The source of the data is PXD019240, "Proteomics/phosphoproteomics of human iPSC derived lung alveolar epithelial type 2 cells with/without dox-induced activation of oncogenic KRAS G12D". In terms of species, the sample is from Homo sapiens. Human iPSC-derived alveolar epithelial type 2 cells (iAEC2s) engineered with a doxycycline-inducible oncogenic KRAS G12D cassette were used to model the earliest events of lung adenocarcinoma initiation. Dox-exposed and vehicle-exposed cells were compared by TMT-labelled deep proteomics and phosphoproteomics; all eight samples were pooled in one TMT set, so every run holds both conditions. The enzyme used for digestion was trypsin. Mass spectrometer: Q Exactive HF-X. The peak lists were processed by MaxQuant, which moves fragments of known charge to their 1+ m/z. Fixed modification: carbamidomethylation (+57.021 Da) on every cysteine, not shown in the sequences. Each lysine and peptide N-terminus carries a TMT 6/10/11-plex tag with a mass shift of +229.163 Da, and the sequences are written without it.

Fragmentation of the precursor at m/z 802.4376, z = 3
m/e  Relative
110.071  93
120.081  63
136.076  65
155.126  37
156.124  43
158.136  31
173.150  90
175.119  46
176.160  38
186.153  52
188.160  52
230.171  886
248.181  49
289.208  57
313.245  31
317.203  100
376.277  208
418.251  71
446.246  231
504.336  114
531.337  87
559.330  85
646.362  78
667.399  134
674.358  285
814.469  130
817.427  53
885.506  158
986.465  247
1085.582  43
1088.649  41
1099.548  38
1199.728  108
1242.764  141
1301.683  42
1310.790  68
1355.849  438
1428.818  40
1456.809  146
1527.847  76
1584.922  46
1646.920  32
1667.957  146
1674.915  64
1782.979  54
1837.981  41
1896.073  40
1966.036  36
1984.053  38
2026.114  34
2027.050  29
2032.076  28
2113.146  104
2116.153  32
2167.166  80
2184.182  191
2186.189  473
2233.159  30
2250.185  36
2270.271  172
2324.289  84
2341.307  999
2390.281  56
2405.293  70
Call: SEIDM[+15.9949]NDIKAFYQK
Est. probability: 99%
Formula: C99[13C]12H176N21[15N]3O32S
Calculated monoisotopic mass: 2404.2917 Da
Precursor mass error: -0.3 ppm
Cleavages seen: 12 of 13
Source protein: Annexin A1 (ANXA1, P04083)
Observed mass: 2404.291 Da
Stretches of unproven order: N6-D7
Marked peaks: 376.277 y1 | 504.336 y2 | 667.399 y3 | 814.469 y4 | 885.506 y5 | 1242.764 y6 | 1355.849 y7 | 1584.922 y9 | 317.203 b1 | 446.246 b2 | 559.330 b3 | 674.358 b4 | 1667.957 y10-CH4SO | 1782.979 y11-CH4SO | 1896.073 y12-CH4SO | 986.465 b7-CH4SO | 1099.548 b8-CH4SO | 1456.809 b9-CH4SO | 1527.847 b10-CH4SO | 1674.915 b11-CH4SO | 1837.981 b12-CH4SO | 1966.036 b13-CH4SO | 289.208 a1 | 418.251 a2 | 531.337 a3 | 646.362 a4 | 2405.293 prec | 120.081 imm F | 136.076 imm Y | 230.171 whole tag